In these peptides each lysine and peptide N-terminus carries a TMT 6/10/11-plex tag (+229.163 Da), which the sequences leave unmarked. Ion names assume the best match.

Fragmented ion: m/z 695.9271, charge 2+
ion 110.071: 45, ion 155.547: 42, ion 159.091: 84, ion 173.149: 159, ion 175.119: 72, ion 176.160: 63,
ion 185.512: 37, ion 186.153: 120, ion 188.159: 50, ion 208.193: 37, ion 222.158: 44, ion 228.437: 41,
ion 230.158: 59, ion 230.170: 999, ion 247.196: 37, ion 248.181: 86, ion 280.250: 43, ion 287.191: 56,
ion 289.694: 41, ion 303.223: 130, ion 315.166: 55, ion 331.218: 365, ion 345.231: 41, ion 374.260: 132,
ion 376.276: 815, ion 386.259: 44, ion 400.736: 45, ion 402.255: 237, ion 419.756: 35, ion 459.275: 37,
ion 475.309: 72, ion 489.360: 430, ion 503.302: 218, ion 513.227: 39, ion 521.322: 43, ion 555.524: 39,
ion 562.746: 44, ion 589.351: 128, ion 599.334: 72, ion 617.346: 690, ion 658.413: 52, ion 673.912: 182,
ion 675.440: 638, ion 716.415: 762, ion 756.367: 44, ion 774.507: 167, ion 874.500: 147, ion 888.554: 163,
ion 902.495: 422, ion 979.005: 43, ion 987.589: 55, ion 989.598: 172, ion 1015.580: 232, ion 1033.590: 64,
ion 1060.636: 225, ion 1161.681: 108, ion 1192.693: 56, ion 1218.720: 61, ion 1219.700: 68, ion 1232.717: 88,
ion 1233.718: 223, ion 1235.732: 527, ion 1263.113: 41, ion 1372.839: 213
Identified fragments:
| m/z | ion |
|---|---|
| 376.276 | y1 |
| 489.360 | y2 |
| 675.440 | y3 |
| 774.507 | y4 |
| 888.554 | y5 |
| 989.598 | y6 |
| 1060.636 | y7 |
| 331.218 | b1 |
| 402.255 | b2 |
| 503.302 | b3 |
| 617.346 | b4 |
| 716.415 | b5 |
| 902.495 | b6 |
| 1015.580 | b7 |
| 658.413 | y3-NH3 |
| 599.334 | b4-H2O |
| 303.223 | a1 |
| 374.260 | a2 |
| 475.309 | a3 |
| 589.351 | a4 |
| 874.500 | a6 |
| 987.589 | a7 |
| 315.166 | int. TNV |
| 159.091 | Imm-W |
| 230.170 | intact tag |
Proposed peptide: TATNVWLK, 99%
Chemical formula: C59[13C]8H109N13[15N]2O16
Calculated mass: 1389.8386 Da
Intensity explained: 71%
Backbone bonds with an ion: 7 of 7
Neutral mass: 1389.840 Da
Order taken from the database: none

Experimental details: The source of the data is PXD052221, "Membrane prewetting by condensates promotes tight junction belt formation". The biological source of the sample is Canis lupus familiaris. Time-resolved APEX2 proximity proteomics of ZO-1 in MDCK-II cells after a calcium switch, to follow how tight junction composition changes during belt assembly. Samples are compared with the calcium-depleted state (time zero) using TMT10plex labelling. Sample conditions: strain: MDCK-II. The digesting enzyme was trypsin. The peptides were measured on Orbitrap Fusion Lumos.